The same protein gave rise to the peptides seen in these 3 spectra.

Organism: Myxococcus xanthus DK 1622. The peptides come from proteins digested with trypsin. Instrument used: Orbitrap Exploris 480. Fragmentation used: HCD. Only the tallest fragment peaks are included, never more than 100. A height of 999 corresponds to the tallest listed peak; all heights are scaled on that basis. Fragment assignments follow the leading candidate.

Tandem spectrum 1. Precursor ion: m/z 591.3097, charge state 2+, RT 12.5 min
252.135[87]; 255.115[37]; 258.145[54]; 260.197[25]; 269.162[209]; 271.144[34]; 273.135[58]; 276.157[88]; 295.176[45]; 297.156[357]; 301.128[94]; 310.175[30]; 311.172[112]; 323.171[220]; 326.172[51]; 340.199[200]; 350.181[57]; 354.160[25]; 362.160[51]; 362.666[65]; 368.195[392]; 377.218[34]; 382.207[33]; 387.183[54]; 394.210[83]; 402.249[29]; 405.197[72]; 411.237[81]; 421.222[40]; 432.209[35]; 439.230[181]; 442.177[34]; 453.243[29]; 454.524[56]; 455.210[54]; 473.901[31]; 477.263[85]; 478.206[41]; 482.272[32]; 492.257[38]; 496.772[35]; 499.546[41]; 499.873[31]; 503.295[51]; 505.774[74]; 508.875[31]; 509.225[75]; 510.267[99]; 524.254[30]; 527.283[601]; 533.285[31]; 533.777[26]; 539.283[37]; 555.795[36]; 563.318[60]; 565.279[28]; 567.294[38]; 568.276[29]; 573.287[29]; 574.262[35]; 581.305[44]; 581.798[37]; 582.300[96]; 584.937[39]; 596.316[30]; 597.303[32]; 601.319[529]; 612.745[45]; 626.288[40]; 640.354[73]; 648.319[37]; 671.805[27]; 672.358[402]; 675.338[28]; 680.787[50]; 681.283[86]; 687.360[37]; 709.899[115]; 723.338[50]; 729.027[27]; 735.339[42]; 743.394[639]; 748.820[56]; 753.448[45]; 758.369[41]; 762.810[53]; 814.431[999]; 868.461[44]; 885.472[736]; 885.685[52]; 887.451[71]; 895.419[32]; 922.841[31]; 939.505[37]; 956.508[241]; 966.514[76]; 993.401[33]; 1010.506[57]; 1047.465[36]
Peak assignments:
  276.157 y(2) +EK
  405.197 y(3) +E
  601.319 y(5) +PV
  672.358 y(6) +A
  743.394 y(7) +A
  814.431 y(8) +A
  885.472 y(9) +A
  956.508 y(10) +A
  527.283 y(11)++ +P
  555.795 y(12)++ +G
  297.156 b(4)
  368.195 b(5) +A
  439.230 b(6) +A
  510.267 b(7) +A
  581.305 b(8) +A
  258.145 y(2)-H2O
  387.183 y(3)-H2O
  350.181 b(5)-H2O
  421.222 b(6)-H2O
  492.257 b(7)-H2O
  269.162 a(4)
  340.199 a(5)
  411.237 a(6)
  482.272 a(7)
  582.300 p-H2O++
  311.172 int PAAA
  326.172 int PVE
  382.207 int PAAAA
  453.243 int PAAAAA
Peptide call: AGPAAAAAPVEEK
Reliability: 99%

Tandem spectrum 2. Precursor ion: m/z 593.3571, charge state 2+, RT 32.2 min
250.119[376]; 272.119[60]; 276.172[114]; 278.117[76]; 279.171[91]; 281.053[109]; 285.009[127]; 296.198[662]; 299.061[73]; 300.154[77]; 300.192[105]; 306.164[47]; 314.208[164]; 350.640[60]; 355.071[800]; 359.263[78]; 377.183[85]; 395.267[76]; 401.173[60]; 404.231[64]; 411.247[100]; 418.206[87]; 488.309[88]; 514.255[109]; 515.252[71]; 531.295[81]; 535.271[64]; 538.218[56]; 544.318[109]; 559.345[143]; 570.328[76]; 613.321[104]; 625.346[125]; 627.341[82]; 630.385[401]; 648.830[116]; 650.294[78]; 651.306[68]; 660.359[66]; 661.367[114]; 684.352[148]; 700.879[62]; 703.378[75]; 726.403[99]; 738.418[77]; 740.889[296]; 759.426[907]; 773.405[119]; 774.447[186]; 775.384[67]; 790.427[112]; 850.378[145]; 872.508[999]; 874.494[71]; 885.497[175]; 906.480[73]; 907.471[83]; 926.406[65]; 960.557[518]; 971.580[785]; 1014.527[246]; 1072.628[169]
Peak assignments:
  359.263 y(3) +LVK
  488.309 y(4) +E
  559.345 y(5) +A
  630.385 y(6) +A
  759.426 y(7) +E
  872.508 y(8) +L
  971.580 y(9) +V
  1072.628 y(10) +T
  314.208 b(3) +LTV
  296.198 b(3)-H2O
Peptide call: LTVLEAAELVK
Reliability: 99%

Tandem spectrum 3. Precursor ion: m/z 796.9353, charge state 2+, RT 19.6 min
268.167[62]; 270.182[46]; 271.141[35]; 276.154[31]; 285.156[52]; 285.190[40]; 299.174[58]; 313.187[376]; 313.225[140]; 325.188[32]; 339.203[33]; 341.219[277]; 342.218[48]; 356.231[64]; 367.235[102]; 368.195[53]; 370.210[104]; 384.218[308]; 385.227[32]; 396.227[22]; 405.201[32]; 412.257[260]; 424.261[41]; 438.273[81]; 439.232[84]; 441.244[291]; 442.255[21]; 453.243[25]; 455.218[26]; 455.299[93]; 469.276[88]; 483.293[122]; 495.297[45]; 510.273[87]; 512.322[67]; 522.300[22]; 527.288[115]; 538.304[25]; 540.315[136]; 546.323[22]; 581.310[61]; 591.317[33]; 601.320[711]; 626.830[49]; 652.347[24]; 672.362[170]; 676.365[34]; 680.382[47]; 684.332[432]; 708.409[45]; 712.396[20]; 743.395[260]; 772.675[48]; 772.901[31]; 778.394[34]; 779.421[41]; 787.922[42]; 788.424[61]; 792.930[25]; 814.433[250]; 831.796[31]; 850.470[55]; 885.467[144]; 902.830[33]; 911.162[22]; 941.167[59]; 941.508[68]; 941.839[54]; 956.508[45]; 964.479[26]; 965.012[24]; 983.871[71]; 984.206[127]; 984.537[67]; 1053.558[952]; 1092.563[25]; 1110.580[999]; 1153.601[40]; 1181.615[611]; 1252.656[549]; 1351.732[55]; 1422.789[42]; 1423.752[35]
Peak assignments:
  276.154 y(2) +EK
  405.201 y(3) +E
  601.320 y(5) +PV
  672.362 y(6) +A
  743.395 y(7) +A
  814.433 y(8) +A
  885.467 y(9) +A
  956.508 y(10) +A
  1053.558 y(11) +P
  527.288 y(11)++
  1110.580 y(12) +G
  1181.615 y(13) +A
  591.317 y(13)++
  1252.656 y(14) +A
  626.830 y(14)++
  1351.732 y(15) +V
  676.365 y(15)++
  341.219 b(4)
  412.257 b(5) +A
  483.293 b(6) +A
  540.315 b(7) +G
  708.409 b(9) +PA
  850.470 b(11) +AA
  1092.563 y(12)-H2O
  522.300 b(7)-H2O
  313.225 a(4)
  455.299 a(6)
  512.322 a(7)
  787.922 p-H2O++
  788.424 p-NH3++
  268.167 int APV
  270.182 int VAV
  285.156 int AAAA
  299.174 int VAAG
  313.187 int AVAA
  339.203 int AAPV
  455.218 int PVEE
Peptide call: AVAVAAGPAAAAAPVEEK
Reliability: 99%

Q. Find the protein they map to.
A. Large ribosomal subunit protein bL12 (rplL, Q1D7U4).

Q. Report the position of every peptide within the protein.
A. LTVLEAAELVK (14-24), AVAVAAGPAAAAAPVEEK (36-53), AGPAAAAAPVEEK (41-53).

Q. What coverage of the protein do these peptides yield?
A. The coverage comes to 29 of 122 residues, or 24%.